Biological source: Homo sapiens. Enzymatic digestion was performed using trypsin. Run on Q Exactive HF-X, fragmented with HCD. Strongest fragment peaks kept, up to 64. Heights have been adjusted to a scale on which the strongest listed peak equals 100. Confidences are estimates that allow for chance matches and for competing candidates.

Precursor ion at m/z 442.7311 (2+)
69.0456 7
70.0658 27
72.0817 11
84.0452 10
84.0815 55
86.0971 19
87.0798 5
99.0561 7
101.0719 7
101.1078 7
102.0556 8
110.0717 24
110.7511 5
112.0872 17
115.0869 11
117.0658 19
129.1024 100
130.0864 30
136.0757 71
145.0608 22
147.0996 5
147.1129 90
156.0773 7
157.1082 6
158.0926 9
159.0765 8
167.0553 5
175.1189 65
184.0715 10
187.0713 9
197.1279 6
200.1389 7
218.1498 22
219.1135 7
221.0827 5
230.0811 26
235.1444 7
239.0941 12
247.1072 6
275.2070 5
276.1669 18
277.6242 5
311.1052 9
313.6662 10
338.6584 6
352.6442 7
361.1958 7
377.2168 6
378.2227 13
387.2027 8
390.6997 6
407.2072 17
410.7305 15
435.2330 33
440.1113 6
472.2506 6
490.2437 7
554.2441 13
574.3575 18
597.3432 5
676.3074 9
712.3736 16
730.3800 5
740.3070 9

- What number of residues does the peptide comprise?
  The peptide has 7 residues.

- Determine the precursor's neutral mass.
  With 1.00728 as the proton mass, (m/z − 1.00728) × 2 = 883.448 Da.

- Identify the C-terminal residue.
  Lysine (K)

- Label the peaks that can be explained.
  y1 +K = 147.1129, y2 +K = 275.2070, y5 +AEV = 574.3575, y6²⁺ +M[+15.9949] = 361.1958, b2 +YM[+15.9949] = 311.1052, y1-H2O = 129.1024, y1-NH3 = 130.0864, b2-CH4SO = 247.1072, prec-CH4SO²⁺ = 410.7305, immonium V = 72.0817, immonium E-H2O = 84.0452, immonium K-NH3 = 84.0815, immonium K = 101.1078, immonium E = 102.0556, immonium Y = 136.0757

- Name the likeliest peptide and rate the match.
  YM[+15.9949]AEVKK (near certain, 98%)

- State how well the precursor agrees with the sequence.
  The theoretical m/z is 442.7309, which gives an error of +0.3 ppm.

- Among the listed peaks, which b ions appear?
  b2.

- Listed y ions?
  y1, y2, y5 and y6.